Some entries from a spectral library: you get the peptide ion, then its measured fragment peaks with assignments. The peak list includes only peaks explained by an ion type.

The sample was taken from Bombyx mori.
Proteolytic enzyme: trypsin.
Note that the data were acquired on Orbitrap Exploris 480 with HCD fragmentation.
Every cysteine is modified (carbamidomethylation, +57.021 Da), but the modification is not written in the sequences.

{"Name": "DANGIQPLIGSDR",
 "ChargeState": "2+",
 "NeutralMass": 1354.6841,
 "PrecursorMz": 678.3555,
 "masses": [1055.594, 998.569, 885.483, 868.462, 867.472, 757.421, 547.287, 434.195, 358.136, 284.198, 187.071, 175.119, 159.077],
 "heights": [14, 7, 54, 17, 9, 100, 8, 22, 47, 15, 12, 16, 12],
 "label": ["y10", "y9", "y8", "y8-NH3", "y8-H2O", "y7", "y5", "y4", "b4", "int. LIG", "b2", "y1", "a2"]}
Estimated confidence: very likely, 90%

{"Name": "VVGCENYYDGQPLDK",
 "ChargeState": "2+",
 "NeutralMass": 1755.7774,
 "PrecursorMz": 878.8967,
 "masses": [1558.650, 1341.594, 1324.575, 1212.555, 1195.526, 1098.513, 935.449, 822.350, 772.386, 657.360, 472.278, 446.171, 375.224, 347.101, 326.172, 317.128, 262.140, 256.166, 218.060, 199.144, 190.064, 171.149],
 "heights": [20, 11, 5, 19, 5, 17, 40, 4, 23, 25, 100, 8, 6, 7, 14, 6, 27, 7, 17, 25, 5, 66],
 "label": ["y13", "y11", "y11-NH3", "y10", "y10-NH3", "y9", "y8", "b7", "y7", "y6", "y4", "int. VGCE", "y3", "int. GCE", "int. PLD", "int. VGC", "y2", "b3", "int. GC", "b2", "int. GC-CO", "a2"]}
Estimated confidence: near certain, 99%

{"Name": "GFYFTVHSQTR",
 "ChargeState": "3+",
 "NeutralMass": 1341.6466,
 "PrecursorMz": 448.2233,
 "masses": [828.436, 727.385, 628.318, 491.258, 488.255, 414.722, 314.662, 311.140, 305.657, 283.145, 201.124, 177.103, 175.119, 173.129],
 "heights": [36, 22, 57, 48, 16, 15, 44, 12, 12, 38, 12, 100, 25, 62],
 "label": ["y7", "y6", "y5", "y4", "y8++", "y7++", "y5++", "int. FY", "y5-H2O++", "int. FY-CO", "int. TV", "a2", "y1", "int. TV-CO"]}
Estimated confidence: near certain, 99%